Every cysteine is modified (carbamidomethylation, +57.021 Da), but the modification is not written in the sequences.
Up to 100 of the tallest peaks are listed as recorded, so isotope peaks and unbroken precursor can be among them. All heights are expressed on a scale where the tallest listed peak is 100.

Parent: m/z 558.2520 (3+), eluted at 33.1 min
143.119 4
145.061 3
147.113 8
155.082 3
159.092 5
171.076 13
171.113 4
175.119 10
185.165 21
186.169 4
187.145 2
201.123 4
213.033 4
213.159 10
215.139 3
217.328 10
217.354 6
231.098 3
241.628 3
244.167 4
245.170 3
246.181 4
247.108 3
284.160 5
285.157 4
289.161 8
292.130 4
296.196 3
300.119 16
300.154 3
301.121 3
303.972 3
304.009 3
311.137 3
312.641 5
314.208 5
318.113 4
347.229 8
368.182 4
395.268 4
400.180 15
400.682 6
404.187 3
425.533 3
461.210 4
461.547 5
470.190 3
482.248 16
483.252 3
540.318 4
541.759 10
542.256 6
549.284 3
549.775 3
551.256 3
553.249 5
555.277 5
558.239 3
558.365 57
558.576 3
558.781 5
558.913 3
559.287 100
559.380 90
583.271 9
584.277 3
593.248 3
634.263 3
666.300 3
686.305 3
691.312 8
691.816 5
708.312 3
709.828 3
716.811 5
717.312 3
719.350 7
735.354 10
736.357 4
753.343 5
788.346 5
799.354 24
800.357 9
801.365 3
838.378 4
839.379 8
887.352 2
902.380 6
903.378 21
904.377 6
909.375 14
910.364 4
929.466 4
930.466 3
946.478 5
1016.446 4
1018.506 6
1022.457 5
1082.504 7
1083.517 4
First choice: SGFP[Oxidation]GEP[Oxidation]GLP[Oxidation]GM[Oxidation]P[Oxidation]GHR
Confidence: leaning, 70%
Could also be: another sequence or form - doubtful, 30%
Annotated peaks: 145.061: b2 | 175.119: y1 | 241.628: y4++ | 284.160: internal P[Oxidation]GL | 292.130: b3 | 300.119: internal P[Oxidation]GE | 301.121: internal P[Oxidation]GE isotope | 318.113: internal P[Oxidation]GM[Oxidation] | 368.182: y7-CH4SO++ | 400.180: y7++ | 400.682: y7++ isotope | 461.210: y13+++ | 461.547: y13+++ isotope | 470.190: internal P[Oxidation]GEP[Oxidation]G | 482.248: y4 | 483.252: y4 isotope | 541.759: y10++ | 542.256: y10++ isotope | 583.271: internal P[Oxidation]GEP[Oxidation]GL | 584.277: internal P[Oxidation]GEP[Oxidation]GL isotope | 686.305: y6 | 691.312: y13++ | 691.816: y13++ isotope | 735.354: y7-CH4SO | 736.357: y7-CH4SO isotope | 799.354: y7 | 800.357: y7 isotope | 801.365: y7 2nd isotope | 1018.506: y10-CH4SO | 1082.504: y10

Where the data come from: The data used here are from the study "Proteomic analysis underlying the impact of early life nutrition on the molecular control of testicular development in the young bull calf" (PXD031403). The sample was prepared from Bos taurus. Sample conditions: material: testes parenchyma. The peptides come from proteins digested with trypsin. Which instrument and fragmentation? Q Exactive and HCD.